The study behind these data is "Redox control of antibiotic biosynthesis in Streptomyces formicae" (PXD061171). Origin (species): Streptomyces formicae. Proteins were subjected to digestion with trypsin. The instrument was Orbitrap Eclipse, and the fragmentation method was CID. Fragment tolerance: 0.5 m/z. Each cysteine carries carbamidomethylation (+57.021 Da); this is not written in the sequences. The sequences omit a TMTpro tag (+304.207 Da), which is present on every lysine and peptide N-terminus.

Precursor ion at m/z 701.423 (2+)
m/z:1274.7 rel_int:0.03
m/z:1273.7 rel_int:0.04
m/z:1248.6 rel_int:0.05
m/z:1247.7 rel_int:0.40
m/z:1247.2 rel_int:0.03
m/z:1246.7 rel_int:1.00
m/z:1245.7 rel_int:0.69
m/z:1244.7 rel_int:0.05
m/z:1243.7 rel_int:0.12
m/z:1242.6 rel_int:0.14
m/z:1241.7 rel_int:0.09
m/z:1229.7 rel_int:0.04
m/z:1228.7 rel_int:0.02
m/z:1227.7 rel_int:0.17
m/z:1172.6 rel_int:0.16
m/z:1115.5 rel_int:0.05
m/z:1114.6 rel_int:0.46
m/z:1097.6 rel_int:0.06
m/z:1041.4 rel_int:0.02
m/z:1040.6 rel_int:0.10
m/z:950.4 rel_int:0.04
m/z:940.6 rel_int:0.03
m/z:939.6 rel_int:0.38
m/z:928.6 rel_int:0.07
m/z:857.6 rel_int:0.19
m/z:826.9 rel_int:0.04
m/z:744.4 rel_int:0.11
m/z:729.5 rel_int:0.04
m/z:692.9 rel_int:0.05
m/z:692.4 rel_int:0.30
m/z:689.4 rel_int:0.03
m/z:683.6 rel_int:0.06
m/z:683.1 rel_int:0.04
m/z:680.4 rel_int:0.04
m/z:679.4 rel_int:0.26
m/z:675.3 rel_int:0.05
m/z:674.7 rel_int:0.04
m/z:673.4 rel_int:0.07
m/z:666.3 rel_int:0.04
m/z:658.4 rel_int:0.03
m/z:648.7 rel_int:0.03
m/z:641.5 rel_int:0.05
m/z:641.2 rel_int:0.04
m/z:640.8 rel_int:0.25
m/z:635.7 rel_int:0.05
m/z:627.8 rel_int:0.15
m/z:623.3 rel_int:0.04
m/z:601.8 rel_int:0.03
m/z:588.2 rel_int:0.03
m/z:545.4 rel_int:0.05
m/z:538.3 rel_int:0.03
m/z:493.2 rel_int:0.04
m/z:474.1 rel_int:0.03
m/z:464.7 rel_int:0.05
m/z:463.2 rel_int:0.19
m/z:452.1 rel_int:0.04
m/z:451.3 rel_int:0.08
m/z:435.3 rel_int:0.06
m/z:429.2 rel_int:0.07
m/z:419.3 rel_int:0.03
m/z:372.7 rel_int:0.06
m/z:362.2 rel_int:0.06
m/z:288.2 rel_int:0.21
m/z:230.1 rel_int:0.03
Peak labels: 288.2 y2+; 474.1 y4+; 545.4 y5+; 658.4 y6+; 729.5 y7+; 939.6 y9+; 1040.6 y10+; 362.2 b1+; 463.2 b2+; 673.4 b4+; 744.4 b5+; 857.6 b6+; 928.6 b7+; 1114.6 b9+; 1227.7 b10+; 435.3 a2+; 692.4 precursor-H2O++; 940.6 y9+ 13C; 1115.5 b9+ 13C; 1228.7 b10+ 13C
Leading candidate: GTPLALAGEIR, 99%
Formula: C56[13C]7H109N15[15N]2O18; Bonds covered: 8 of 10; Source protein: Polyketide chain length factor (KY5_6668c, A0A291QJK1)